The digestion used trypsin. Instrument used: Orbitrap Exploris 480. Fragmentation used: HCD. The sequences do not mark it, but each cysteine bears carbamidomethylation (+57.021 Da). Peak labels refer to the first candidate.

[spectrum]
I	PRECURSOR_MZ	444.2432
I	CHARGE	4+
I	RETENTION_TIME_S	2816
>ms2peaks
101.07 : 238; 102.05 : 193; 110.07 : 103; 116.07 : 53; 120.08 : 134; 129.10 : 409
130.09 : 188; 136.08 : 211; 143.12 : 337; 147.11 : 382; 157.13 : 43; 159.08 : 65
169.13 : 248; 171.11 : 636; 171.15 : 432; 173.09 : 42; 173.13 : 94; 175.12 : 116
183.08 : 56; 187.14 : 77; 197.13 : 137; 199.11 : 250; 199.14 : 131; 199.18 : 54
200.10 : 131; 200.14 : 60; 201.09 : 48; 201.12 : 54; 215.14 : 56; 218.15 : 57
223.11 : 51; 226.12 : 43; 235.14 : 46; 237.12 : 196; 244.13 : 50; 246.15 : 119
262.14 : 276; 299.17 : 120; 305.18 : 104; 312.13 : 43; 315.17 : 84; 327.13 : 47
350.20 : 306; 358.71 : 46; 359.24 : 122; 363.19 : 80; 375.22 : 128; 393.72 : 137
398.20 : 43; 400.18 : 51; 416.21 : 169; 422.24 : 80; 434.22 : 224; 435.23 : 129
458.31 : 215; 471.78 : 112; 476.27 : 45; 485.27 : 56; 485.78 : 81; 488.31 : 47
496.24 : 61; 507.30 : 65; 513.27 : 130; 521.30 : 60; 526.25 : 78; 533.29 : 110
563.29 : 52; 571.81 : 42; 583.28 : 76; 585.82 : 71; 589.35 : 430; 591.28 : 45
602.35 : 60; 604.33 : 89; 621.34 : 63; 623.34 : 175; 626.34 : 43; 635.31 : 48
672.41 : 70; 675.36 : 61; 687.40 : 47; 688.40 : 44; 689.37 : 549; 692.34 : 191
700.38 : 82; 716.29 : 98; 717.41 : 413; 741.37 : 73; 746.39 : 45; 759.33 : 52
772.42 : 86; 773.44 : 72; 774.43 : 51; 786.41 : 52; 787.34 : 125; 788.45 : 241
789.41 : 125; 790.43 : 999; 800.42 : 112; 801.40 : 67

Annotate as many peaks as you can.
147.11 -> y1+ +K, 218.15 -> y2+ +A, 305.18 -> y3+ +S, 434.22 -> y4+ +E, 533.29 -> y5+ +V, 604.33 -> y6+ +A, 675.36 -> b5+, 485.78 -> b8++ +PVV, 521.30 -> b9++ +A, 585.82 -> b10++ +E, 621.34 -> b11++ +A, 129.10 -> y1-H2O+, 130.09 -> y1-NH3+, 200.14 -> y2-H2O+, 201.12 -> y2-NH3+, 416.21 -> y4-H2O+, 786.41 -> y8-H2O+, 800.42 -> y15-H2O++, 102.05 -> imm E, 120.08 -> imm F

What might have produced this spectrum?
RFENKPVVAEAVESAK [very high, 99%]

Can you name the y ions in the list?
y1, y2, y3, y4, y5 and y6.